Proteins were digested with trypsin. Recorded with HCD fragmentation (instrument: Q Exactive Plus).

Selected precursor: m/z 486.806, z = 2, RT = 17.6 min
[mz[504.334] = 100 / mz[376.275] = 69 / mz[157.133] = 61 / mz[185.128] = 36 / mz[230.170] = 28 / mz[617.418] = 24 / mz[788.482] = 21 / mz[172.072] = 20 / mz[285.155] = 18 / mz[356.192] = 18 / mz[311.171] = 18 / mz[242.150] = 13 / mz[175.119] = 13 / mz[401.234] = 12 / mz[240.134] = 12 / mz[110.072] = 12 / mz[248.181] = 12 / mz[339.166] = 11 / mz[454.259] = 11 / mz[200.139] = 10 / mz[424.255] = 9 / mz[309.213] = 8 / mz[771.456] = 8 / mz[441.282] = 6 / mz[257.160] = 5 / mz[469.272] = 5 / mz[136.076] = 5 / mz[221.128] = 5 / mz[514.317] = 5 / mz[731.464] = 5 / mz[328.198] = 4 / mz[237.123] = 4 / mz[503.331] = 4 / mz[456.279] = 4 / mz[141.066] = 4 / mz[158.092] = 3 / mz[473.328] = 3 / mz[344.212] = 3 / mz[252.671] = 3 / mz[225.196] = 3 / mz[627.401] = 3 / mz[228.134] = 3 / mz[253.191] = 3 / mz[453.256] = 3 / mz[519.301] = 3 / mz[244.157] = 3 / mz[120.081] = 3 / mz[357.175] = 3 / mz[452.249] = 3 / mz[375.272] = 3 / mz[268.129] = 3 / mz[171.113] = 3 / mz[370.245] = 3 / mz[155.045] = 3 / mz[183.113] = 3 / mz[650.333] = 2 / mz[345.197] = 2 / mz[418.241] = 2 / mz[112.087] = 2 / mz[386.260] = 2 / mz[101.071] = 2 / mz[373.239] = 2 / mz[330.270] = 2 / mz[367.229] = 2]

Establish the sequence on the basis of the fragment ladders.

With a charge of 2+, the precursor at m/z 486.806 amounts to 971.597 Da as a neutral molecule.

With water plus a proton (19.018) as the starting point, the y ladder from the C-terminus reads:
y1 376.275: +357.257 = K(+229.16)
y2 504.334: +128.059 = Q
y3 617.418: +113.084 = L/I
y4 731.464: +114.046 = N
y5 788.482: +57.018 = G
Mass difference, last y ion to MH+: 184.12 = a gap that fits A + L/I (order open)

Starting from a proton (1.007), the b series reads from the N-terminus:
b2 185.128: +184.121 = a gap that fits A + L/I (order open)
b3 242.150: +57.022 = G
b4 356.192: +114.042 = N
b5 469.272: +113.080 = L/I
Last b ion to whole peptide (MH+, less water): 485.32 = a gap that fits K(+229.16) + Q (order open)

Combined: <gap 184.121>GNLQK(tmt). These steps give only the mass of each gap. Mass does not tell L from I, so L stands for either.

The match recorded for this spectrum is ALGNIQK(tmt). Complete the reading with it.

The gap of 184.121 is AL, calculated 184.121.
Total: 971.597 Da calculated, 971.597 Da from the precursor.

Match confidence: 98%
Interpreted peaks:
ion	m/z
imm Q	101.07
a2	157.13
int LG	171.11
int GN	172.07
b2	185.13
int NI-CO	200.14
int NI	228.13
intact tag	230.17
b3	242.15
int LGN	285.16
a4	328.20
b4-NH3	339.17
b4	356.19
y1	376.28
a5	441.28
b5-NH3	452.25
b5	469.27
y2	504.33
y3	617.42
y4	731.46
y5-NH3	771.46
y5	788.48